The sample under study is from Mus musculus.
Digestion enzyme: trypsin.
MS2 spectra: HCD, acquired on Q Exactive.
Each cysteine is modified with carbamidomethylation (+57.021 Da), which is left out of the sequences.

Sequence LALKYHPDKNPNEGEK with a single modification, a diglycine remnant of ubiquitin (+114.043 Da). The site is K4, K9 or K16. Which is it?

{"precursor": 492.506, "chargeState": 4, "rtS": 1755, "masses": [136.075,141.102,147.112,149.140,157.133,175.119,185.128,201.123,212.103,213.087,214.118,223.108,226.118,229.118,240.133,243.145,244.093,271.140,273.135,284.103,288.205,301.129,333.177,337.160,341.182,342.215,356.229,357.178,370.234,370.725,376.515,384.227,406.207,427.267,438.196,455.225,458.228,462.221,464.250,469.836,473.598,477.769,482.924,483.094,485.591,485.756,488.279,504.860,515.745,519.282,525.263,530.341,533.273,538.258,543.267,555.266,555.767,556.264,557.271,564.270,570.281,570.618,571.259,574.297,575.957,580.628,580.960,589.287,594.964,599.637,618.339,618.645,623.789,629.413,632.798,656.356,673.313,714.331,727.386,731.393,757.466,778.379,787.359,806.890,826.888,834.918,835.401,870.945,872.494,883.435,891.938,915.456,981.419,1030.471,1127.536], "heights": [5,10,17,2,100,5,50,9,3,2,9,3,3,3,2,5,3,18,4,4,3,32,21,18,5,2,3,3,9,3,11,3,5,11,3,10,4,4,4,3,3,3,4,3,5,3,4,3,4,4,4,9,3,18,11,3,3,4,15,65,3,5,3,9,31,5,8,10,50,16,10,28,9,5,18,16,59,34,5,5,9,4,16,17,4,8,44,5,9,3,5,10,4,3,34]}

Localized to K4: LALK(gg)YHPDKNPNEGEK. The assignment to K4 agrees with y(10)++ at 564.270, y(12)++ at 714.331 and y(10) at 1127.536, while the assignment to K9 does not. The evidence from y(10)++ at 564.270, y(6) at 673.313 and y(12)++ at 714.331 fits K4 and not K16.

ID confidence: 99%
Assigned peaks: [(157.133, "a(2)"), (564.270, "y(10)++"), (673.313, "y(6)"), (594.964, "y(14)+++"), (185.128, "b(2)"), (835.401, "y(13)++"), (714.331, "y(12)++"), (1127.536, "y(10)"), (301.129, "YH internal"), (618.645, "y(15)+++"), (333.177, "y(3)"), (632.798, "y(11)++"), (337.160, "y(6)++"), (147.112, "y(1)"), (787.359, "y(7)"), (656.356, "LK(gg)YH internal"), (557.271, "y(13)+++"), (376.515, "y(10)+++"), (543.267, "K(gg)YH internal"), (427.267, "ALK(gg) internal"), (455.225, "PDKN internal"), (915.456, "y(8)"), (623.789, "y(11)-H2O++"), (891.938, "y(14)++"), (243.145, "KN internal"), (406.207, "K(gg)Y internal"), (136.075, "Y immonium"), (341.182, "PDK internal"), (826.888, "y(13)-NH3++"), (458.228, "y(8)++"), (462.221, "y(4)"), (515.745, "y(9)++"), (273.135, "YH-CO internal"), (556.264, "y(10)-H2O++ iso2"), (356.229, "LK(gg) internal"), (1030.471, "y(9)"), (883.435, "y(14)-NH3++"), (555.767, "y(10)-H2O++ iso1"), (555.266, "y(10)-H2O++"), (244.093, "NE internal"), (212.103, "NP internal"), (213.087, "PD internal")]